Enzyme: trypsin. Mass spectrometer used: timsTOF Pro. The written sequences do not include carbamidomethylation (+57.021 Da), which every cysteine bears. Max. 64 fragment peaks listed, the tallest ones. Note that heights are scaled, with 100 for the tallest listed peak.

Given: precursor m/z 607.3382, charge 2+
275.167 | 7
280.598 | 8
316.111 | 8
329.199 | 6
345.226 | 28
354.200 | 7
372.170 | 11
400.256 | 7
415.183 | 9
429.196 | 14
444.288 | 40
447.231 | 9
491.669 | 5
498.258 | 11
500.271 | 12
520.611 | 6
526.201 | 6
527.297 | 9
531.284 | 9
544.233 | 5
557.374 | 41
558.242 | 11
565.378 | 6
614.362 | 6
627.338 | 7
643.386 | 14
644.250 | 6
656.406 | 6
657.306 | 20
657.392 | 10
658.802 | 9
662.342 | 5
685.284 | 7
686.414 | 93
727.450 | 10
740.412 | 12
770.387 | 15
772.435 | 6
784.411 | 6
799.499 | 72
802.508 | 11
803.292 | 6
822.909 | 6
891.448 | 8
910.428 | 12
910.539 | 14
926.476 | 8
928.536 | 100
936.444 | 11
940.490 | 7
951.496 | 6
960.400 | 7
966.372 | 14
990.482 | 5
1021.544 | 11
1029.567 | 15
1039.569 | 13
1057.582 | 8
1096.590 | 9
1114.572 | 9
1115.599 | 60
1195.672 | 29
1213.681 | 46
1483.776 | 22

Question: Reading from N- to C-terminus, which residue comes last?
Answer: Arginine (R).

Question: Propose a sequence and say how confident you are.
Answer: VGEEIEIVGIR
Posterior probability: 99%
Alternative assignments: none in contention

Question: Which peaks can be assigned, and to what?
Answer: 316.111 internal-GEE, 345.226 y3, 400.256 y7²⁺, 415.183 b4, 429.196 internal-GEEI, 444.288 y4, 557.374 y5, 657.306 b6, 686.414 y6, 770.387 b7, 799.499 y7, 910.539 y8-H2O, 926.476 b9, 928.536 y8, 1021.544 b10-H2O, 1039.569 b10, 1057.582 y9, 1096.590 y10-H2O